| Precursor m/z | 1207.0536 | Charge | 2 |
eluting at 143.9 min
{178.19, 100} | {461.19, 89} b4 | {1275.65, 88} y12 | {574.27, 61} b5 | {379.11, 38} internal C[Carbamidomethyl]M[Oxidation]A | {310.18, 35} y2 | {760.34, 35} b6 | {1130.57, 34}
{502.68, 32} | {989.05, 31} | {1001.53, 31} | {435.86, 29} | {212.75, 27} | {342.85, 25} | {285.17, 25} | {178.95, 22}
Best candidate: C[Pyro-carbamidomethyl]GFLLWC[Carbamidomethyl]M[Oxidation]APSPSNGAELLYK
Reliability: speculative, 35%
Runners-up: another sequence or form [fair, 65%]
Neutral mass: 2412.093 Da

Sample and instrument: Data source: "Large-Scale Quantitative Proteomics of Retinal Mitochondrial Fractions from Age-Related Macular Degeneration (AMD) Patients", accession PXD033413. The sample derives from Homo sapiens. Recorded for this sample: material: retinal pigment epithelium, organelle-enriched fraction; clinical group: no AMD (Minnesota Grading System stage 1). Digestion protease: trypsin. The mass spectrometer used for acquisition was Orbitrap Fusion Lumos.